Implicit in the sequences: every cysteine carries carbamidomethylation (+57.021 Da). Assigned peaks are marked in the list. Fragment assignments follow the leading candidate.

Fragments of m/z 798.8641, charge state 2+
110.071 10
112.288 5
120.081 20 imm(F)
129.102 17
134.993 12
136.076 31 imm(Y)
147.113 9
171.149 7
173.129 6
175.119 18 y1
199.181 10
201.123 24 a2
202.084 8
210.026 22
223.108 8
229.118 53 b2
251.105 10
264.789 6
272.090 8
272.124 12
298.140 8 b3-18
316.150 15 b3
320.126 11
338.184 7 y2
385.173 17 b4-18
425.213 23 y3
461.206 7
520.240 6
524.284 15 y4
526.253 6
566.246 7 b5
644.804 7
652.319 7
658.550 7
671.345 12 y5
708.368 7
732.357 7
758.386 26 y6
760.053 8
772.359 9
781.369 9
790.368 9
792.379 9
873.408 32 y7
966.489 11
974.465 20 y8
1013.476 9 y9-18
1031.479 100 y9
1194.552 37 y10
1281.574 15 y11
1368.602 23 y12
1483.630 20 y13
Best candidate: IDSSYGTDSFVSYR
Confidence: 0.99
Formula: C70H101N17O26
Matched intensity: 67%
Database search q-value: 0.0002
Organism: Pristionchus pacificus

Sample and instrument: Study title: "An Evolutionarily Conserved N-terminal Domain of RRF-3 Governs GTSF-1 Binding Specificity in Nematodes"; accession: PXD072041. The study's record names Caenorhabditis briggsae and Pristionchus pacificus. Cleaved with trypsin. Precursors were fragmented using HCD; instrument: Q Exactive Plus.